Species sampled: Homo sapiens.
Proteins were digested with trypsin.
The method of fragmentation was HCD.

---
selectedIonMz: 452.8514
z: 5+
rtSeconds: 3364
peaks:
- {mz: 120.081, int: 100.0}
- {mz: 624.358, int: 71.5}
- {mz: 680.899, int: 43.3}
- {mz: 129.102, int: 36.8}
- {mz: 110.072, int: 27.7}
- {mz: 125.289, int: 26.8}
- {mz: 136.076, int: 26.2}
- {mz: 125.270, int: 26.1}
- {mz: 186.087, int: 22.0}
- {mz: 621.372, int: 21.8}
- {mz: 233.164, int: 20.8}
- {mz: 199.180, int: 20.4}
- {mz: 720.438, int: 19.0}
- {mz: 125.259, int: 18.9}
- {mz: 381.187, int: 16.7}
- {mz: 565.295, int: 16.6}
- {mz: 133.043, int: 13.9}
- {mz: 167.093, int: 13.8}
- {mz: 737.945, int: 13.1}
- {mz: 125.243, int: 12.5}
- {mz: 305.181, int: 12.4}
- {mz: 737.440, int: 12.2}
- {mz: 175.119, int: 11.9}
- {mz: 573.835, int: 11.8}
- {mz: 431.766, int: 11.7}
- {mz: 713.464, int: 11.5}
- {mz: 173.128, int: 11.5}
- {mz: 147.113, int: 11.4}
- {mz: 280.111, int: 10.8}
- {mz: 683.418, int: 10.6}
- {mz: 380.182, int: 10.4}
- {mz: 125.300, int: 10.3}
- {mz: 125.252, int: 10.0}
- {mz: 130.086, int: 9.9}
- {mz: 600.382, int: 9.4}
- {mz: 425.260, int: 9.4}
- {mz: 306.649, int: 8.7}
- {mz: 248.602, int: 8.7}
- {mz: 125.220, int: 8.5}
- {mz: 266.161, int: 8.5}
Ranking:
  KHDVC(cam)FLITVRPTKPYGTK [near certain, 99%]
Modifications: carbamidomethylation on C5
Calculated monoisotopic mass: 2259.2198 Da
Protein: RNA helicase aquarius (AQR, O60306)
Precursor neutral mass: 2259.221 Da
Order taken from the database: K1-H2, V4-F6, V10-K14, P15-Y16, G17-T18
Marked peaks:
Imm-F 120.08
y11++ 624.36
y12++ 680.90
y1-H2O 129.10
Imm-H 110.07
Imm-Y 136.08
b3 381.19
y5 565.30
Imm-C(cam) 133.04
y13++ isotope 737.95
y3 305.18
y13++ 737.44
y10++ 573.84
y1 147.11
y1-NH3 130.09
b2 266.16